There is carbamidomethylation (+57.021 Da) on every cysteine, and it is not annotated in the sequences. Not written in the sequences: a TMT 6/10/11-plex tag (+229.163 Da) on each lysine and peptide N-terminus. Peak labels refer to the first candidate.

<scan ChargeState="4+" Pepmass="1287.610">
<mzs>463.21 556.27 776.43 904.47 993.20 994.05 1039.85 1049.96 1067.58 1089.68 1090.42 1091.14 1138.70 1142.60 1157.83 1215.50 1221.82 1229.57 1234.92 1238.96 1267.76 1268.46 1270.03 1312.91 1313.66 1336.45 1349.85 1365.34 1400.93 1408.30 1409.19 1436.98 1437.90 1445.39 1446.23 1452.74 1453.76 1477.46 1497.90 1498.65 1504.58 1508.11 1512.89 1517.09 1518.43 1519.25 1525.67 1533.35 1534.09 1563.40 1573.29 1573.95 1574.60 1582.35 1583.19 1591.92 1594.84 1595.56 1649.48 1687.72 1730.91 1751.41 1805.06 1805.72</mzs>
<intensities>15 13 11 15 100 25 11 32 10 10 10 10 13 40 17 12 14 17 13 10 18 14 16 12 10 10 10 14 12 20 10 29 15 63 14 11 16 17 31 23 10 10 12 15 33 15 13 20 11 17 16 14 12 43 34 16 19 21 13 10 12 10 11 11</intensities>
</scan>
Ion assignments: -
Plausible peptides: none found

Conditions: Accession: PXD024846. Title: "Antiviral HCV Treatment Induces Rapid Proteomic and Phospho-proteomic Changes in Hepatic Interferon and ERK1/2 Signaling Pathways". Sample species: Homo sapiens. Sample conditions: material: liver biopsy; clinical group: chronic hepatitis C virus infection; treatment: before and after direct-acting antiviral therapy mixed in TMT plex. MS/MS acquired on Orbitrap Fusion. The fragment scans are low resolution (about ±0.5 m/z).